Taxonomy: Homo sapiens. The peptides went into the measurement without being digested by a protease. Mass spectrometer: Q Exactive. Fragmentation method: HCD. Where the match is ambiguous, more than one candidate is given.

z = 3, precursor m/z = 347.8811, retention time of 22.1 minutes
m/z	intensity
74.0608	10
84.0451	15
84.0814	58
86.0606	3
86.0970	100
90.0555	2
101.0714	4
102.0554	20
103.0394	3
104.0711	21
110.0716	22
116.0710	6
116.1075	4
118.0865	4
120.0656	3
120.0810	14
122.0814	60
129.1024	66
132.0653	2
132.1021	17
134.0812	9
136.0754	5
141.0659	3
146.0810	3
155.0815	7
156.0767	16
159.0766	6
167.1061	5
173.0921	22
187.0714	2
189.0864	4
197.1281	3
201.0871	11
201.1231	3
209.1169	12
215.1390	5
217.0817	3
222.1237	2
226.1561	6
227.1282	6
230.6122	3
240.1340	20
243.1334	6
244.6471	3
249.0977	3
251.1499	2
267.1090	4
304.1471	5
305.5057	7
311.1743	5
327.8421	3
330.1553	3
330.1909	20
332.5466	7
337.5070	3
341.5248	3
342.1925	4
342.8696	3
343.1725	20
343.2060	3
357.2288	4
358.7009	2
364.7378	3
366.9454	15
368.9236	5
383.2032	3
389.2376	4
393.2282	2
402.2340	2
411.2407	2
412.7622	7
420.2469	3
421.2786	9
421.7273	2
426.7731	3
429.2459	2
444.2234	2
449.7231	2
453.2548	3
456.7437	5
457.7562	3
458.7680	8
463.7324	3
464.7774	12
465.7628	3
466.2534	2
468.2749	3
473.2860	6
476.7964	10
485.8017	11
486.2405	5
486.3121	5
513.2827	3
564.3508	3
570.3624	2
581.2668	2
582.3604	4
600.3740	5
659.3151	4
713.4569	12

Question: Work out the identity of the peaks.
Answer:
132.1021	y1 +I
389.2376	y3 +KE
713.4569	y6 +PKV
357.2288	y6^2
421.2786	y7^2 +K
485.8017	y8^2 +E
201.0871	b2 +AE
243.1334	y2-H2O
412.7622	y7-NH3^2
476.7964	y8-H2O^2
311.1743	b3-H2O
173.0921	a2
582.3604	internal PKVKE
84.0451	E-H2O immonium
84.0814	K-NH3 immonium
86.0970	L/I immonium
102.0554	E immonium

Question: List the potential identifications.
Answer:
- AEKPKVKEI	98%

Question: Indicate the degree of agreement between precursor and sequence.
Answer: The calculated m/z is 347.8816, so the error is -1.5 ppm.